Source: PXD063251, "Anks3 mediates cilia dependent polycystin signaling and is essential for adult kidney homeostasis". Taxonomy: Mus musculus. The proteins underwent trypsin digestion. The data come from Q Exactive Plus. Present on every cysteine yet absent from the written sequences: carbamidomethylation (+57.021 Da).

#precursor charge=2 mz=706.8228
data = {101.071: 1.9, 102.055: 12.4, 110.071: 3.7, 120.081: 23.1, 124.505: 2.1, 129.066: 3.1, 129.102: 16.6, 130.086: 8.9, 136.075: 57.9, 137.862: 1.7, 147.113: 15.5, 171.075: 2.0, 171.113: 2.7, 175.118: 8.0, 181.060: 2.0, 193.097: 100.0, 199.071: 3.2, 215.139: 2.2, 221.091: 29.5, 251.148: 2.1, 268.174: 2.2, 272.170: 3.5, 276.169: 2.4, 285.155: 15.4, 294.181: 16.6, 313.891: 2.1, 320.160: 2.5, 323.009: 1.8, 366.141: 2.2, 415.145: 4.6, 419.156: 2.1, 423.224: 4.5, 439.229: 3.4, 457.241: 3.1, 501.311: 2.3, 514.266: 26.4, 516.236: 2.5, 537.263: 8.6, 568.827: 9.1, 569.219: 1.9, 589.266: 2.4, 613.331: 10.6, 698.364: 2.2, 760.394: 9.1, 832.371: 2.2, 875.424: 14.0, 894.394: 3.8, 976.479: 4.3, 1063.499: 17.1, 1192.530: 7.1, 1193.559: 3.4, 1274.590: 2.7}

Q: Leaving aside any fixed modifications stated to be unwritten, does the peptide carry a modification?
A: No, there is none to report.

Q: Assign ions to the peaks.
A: 147.113: y1 +K, 294.181: y2 +F, 457.241: y3 +Y, 514.266: y4 +G, 613.331: y5 +V, 760.394: y6 +F, 875.424: y7 +D, 976.479: y8 +T, 1063.499: y9 +S, 1192.530: y10 +E, 221.091: b2 +GY, 129.102: y1-H2O, 130.086: y1-NH3, 276.169: y2-H2O, 439.229: y3-H2O, 419.156: b4-H2O, 193.097: a2, 320.160: int. VGY, 102.055: immonium E, 120.081: immonium F, 136.075: immonium Y

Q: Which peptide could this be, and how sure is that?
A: GYESTDFVGYFK
Estimated confidence: very strong

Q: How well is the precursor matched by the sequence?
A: Expected m/z 706.8221; deviation +1.0 ppm.